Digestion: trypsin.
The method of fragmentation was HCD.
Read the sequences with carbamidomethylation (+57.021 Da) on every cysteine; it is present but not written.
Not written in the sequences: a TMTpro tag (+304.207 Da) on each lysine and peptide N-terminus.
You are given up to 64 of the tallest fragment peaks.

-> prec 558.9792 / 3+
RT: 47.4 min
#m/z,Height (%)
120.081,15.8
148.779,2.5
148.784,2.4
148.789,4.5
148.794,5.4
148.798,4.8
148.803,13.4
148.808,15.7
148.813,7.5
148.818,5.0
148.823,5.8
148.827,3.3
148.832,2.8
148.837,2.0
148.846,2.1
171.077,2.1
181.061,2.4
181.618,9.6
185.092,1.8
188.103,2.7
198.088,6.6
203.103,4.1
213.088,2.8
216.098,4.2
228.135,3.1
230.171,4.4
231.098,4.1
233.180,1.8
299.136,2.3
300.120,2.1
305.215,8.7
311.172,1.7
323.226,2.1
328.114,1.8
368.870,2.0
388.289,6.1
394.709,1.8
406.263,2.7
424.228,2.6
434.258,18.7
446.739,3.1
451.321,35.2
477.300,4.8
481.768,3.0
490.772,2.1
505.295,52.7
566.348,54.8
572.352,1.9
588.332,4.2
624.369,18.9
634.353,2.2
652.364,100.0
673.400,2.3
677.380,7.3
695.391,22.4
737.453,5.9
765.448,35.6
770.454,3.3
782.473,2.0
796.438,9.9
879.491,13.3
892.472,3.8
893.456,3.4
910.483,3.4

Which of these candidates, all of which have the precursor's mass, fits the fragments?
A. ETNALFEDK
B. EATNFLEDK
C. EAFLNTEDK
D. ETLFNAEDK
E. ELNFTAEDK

Which one? C, EAFLNTEDK. The b and y ions that match come to 4 for A, 5 for B, 10 for C, 4 for D and 4 for E.

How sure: 0.99
Peaks accounted for:
652.36: b3
566.35: y2
505.30: b2
765.45: b4
451.32: y1
695.39: y3
624.37: a3
434.26: b1
120.08: Imm-F
879.49: b5
796.44: y4
305.22: tag ion
677.38: y3-H2O
198.09: internal NT-H2O
737.45: a4
477.30: a2
216.10: internal NT
203.10: internal TE-CO
231.10: internal TE
892.47: y5-H2O
893.46: y5-NH3
910.48: y5
446.74: y5-H2O^2
228.14: internal LN
213.09: internal TE-H2O
406.26: a1
188.10: internal NT-CO
634.35: b3-H2O